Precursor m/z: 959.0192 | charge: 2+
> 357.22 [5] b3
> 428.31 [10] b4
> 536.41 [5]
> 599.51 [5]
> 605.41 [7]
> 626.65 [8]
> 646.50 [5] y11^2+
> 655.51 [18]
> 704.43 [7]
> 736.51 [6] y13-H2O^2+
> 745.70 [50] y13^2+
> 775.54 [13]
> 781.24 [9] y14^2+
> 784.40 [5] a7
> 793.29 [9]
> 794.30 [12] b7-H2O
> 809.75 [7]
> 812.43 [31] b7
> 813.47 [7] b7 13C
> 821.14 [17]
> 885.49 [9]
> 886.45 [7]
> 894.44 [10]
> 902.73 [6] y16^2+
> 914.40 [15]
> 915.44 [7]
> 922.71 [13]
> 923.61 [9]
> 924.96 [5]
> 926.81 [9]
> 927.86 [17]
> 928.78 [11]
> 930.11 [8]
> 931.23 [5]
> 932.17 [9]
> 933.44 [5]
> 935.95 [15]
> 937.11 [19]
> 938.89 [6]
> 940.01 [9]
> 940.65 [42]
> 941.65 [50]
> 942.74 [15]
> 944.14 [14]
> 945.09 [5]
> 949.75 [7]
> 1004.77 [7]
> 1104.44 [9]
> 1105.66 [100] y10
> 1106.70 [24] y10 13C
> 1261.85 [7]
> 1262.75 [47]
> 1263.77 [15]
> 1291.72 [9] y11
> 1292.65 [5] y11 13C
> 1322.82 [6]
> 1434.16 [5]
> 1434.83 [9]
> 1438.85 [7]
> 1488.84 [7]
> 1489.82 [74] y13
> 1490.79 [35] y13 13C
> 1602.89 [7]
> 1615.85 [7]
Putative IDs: {"IWGAPTWPANLVETISR[Label:13C(6)]": "likely"}
Measured neutral mass: 1916.024 Da

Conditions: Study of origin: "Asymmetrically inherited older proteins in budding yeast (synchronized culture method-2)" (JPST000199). The biological material was derived from Saccharomyces cerevisiae. Experimental condition: run type: fraction series; material: daughter cells; time: one synchronized cell cycle from virgin G1 cells; fraction: 9. The digestion used trypsin. Recorded on LTQ Orbitrap. Fragment m/z values are accurate only to about 0.5.